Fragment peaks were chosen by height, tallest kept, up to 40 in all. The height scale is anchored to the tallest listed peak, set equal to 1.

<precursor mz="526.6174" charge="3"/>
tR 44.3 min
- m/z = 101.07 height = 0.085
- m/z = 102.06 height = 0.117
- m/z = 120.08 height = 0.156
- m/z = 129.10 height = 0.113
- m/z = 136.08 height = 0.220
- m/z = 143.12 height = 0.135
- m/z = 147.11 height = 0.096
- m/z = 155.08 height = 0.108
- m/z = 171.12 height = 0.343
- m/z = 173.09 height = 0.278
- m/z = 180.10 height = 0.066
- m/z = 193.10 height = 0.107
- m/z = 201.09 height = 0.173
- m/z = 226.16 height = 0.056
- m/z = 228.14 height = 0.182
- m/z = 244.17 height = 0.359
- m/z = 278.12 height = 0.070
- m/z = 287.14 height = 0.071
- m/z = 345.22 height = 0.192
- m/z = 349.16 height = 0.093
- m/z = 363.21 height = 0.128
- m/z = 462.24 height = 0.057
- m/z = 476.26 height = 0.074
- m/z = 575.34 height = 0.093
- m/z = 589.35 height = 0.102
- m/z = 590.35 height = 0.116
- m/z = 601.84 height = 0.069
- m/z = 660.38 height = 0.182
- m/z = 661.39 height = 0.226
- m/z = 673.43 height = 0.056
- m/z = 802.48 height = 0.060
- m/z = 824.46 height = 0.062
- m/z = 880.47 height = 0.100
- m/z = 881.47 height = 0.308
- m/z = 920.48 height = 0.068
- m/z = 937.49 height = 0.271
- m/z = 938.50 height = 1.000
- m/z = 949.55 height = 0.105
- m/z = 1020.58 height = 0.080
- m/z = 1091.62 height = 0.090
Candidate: AESAQAAFEDAVIKK
Est. probability: 99%
Modifications: none
Chemical formula: C69H112N18O24
Calculated monoisotopic mass: 1576.8097 Da
Precursor error: +13.1 ppm
Intensity explained: 24%
Source protein: Trigger factor (tig, A0AB35FYB7)
Residues: 283-297
Protein's organism: Leuconostoc gelidum
Matched peaks: 147.11 is y1 | 673.43 is y6 | 802.48 is y7 | 949.55 is y8 | 1020.58 is y9 | 1091.62 is y10 | 201.09 is b2 | 129.10 is y1-H2O | 601.84 is y11-NH3 2+ | 173.09 is a2 | 101.07 is imm Q | 102.06 is imm E | 120.08 is imm F
Likely also present: IGGYALMTPK/2 at m/z 525.79, with 171.12 is b2 | 228.14 is b3 | 244.17 is y2 | 345.22 is y3 | 462.24 is b5 | 476.26 is y4 | 589.35 is y5 | 660.38 is y6 | 880.47 is y8 | 937.49 is y9

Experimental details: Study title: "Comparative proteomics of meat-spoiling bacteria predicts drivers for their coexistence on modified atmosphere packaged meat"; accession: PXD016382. Sample conditions: material: bacterial cells; medium: meat simulation medium; time: exponential growth phase. Proteolysis was carried out with trypsin. Recorded with HCD fragmentation (instrument: Q Exactive HF-X).